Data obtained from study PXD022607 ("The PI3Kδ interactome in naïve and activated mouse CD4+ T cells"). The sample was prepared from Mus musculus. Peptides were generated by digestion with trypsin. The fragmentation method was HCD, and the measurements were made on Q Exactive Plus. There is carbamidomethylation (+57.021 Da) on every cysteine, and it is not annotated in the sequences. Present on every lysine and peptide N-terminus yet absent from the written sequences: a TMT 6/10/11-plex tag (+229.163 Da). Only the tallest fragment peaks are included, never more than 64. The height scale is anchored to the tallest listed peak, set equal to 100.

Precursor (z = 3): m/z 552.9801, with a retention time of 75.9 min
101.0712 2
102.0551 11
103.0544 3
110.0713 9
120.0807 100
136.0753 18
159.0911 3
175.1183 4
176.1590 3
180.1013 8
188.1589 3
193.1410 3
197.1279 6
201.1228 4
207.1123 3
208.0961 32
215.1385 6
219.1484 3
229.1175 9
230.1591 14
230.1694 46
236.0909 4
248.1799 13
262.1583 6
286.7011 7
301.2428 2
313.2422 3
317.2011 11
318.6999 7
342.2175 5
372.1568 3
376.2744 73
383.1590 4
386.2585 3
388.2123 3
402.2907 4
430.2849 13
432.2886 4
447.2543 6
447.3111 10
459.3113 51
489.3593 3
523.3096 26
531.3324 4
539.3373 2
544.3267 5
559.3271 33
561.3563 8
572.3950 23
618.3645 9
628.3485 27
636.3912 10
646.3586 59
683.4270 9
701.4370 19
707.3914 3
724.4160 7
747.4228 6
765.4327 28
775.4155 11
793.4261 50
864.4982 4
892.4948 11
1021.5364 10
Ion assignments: 376.27 = y1 +K; 523.31 = y2 +M[+15.9949]; 262.16 = y2^2+; 636.39 = y3 +L; 318.70 = y3^2+; 765.43 = y4 +E; 864.50 = y5 +V; 317.20 = b1 +S; 430.28 = b2 +L; 559.33 = b3 +E; 646.36 = b4 +S; 793.43 = b5 +F; 892.49 = b6 +V; 1021.54 = b7 +E; 459.31 = y2-CH4SO; 230.16 = y2-CH4SO^2+; 572.40 = y3-CH4SO; 286.70 = y3-CH4SO^2+; 701.44 = y4-CH4SO; 747.42 = y4-H2O; 628.35 = b4-H2O; 775.42 = b5-H2O; 402.29 = a2; 531.33 = a3; 618.36 = a4; 201.12 = int VE-CO; 229.12 = int VE; 102.06 = immonium E; 120.08 = immonium F; 230.17 = tag ion
Proposed peptide: SLESFVELM[+15.9949]K 0.99
Mods: oxidation on M9; Formula: C69[13C]8H127N13[15N]2O22S; Calculated mass: 1655.9210 Da; Share of listed intensity explained: 77%; Cleavages seen: 9 of 9; Neutral mass: 1655.918 Da; Order not shown by the fragments: none